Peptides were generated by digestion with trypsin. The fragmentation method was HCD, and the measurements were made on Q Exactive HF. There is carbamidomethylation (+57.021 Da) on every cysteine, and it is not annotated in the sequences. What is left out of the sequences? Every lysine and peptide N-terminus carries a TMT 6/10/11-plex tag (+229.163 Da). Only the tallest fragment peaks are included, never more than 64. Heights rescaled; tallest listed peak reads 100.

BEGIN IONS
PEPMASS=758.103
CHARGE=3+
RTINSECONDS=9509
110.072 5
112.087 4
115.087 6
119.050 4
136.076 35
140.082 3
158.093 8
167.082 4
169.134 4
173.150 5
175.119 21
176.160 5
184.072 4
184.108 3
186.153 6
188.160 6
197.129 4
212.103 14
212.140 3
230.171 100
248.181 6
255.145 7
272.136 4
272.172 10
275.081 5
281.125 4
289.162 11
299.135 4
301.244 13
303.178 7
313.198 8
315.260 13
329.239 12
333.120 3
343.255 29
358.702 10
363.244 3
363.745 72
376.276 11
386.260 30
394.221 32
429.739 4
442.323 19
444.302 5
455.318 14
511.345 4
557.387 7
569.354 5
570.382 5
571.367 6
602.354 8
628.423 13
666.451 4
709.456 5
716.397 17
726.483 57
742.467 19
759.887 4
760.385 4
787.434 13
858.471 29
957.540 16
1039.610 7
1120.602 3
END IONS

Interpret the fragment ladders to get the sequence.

For the precursor at m/z 758.103 in charge state 3+, the neutral mass is 2271.287 Da.

y series | from C-terminus | start H2O + H+ (19.018):
y1 175.119: +156.101 = R
y2 272.172: +97.053 = P
y4 726.483: +454.311 = a gap consistent with K(+229.16) + P
y? 1039.610: +313.127 = a stretch that the mass alone does not identify
Whole peptide (MH+) minus the last y ion: 1232.68 = a stretch that the mass alone does not identify

Reading from the N-terminal end, the b series starts at a proton (1.007):
b1 343.255: +342.248 = L/I with the terminal +229.16
b2 442.323: +99.068 = V
b3 602.354: +160.031 = C(+57.02)
b4 716.397: +114.043 = N
b5 787.434: +71.037 = A
b6 858.471: +71.037 = A
b7 957.540: +99.069 = V
b8 1120.602: +163.062 = Y

Given the precursor mass, the b ion at 1120.602 and the y ion at 1039.610 break bonds that are 113.09 apart: L/I

The steps fix LVCNAAVYL(313.127 Da)(454.311 Da)PR, where a mass stands for residues that they leave open. I and L are not distinguished.

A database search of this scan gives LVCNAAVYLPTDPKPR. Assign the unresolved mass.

PTD weighs 313.127, for the gap of 313.127.
PK[TMT6plex] weighs 454.311, for the gap of 454.311.
The whole peptide comes to 2271.282 Da, against 2271.287 measured.

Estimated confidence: high
Assigned peaks: cleaved tag (230.171) | y4++ (363.745) | y4 (726.483) | imm Y (136.076) | b1 (343.255) | b6 (858.471) | y1 (175.119) | b2 (442.323) | b4 (716.397) | b7 (957.540) | int. PK (455.318) | a1 (315.260) | b5 (787.434) | y2 (272.172) | y1-NH3 (158.093) | b3 (602.354) | y7 (1039.610) | y2-NH3 (255.145) | int. CN (275.081) | y4-NH3 (709.456) | imm R-NH3 (112.087) | b8 (1120.602)